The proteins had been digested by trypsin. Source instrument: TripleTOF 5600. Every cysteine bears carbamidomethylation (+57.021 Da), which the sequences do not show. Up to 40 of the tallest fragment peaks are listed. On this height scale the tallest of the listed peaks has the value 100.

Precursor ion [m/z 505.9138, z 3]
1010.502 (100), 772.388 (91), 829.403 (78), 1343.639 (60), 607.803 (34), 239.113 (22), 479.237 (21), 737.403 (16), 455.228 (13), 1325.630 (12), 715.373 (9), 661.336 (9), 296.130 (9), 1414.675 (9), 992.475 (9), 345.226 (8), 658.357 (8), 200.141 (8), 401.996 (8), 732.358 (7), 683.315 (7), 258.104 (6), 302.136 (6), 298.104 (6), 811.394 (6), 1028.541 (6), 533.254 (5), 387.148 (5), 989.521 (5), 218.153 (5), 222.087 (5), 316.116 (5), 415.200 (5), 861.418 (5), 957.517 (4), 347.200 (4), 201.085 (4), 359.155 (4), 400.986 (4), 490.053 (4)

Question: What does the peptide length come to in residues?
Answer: 16 residues.

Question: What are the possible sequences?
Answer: TAEGEAKPAGAGEEAK
How sure: 0.99

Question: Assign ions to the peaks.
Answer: 218.15 y2, 302.14 b3, 359.16 b4, 387.15 internal AEGE, 415.20 y9²⁺, 533.25 y5, 607.80 y13²⁺, 732.36 y8, 811.39 y9-H2O, 829.40 y9, 957.52 y10, 1028.54 y11, 1325.63 y14-H2O, 1343.64 y14, 1414.68 y15

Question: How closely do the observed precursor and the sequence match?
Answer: By calculation the m/z is 505.9144, which means an error of -1.1 ppm.